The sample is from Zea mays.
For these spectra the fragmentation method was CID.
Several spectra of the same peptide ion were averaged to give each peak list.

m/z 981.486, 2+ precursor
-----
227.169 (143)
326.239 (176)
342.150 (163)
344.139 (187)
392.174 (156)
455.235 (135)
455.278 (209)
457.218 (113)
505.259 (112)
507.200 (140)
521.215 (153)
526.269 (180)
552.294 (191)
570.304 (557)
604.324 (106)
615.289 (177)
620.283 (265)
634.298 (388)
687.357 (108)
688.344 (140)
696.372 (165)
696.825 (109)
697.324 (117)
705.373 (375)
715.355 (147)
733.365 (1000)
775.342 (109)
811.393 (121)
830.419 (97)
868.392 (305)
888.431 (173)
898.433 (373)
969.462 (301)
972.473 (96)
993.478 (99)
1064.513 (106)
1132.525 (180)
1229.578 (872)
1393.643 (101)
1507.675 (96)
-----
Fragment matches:
733.365	b_6+
1229.578	y_11+
570.304	b_5+
705.373	a_6+
898.433	y_8+
868.392	y_15++
969.462	y_9+
455.278	b_4+
552.294	b_5-H2O+
344.139	int. VED
1132.525	y_10+
526.269	y_4+
615.289	y_11++
326.239	b_3+
696.372	y_6+
342.150	y_2+
715.355	b_6-H2O+
227.169	b_2+
507.200	int. VEDY
455.235	y_3+
811.393	y_7+
697.324	y_12++ iso1
457.218	int. LVED
696.825	y_12++
1064.513	b_9+
993.478	b_8+
830.419	b_7+
972.473	precursor-H2O++
What it could be:
* LLVEDYPYASDGLAIWH, very high
Elemental formula: C93H132N20O27 | Calculated mass: 1960.9571 Da | Explained intensity: 78% | Bonds covered: 13 of 16 | Order not fixed by the main ion series: G12-L13, W16-H17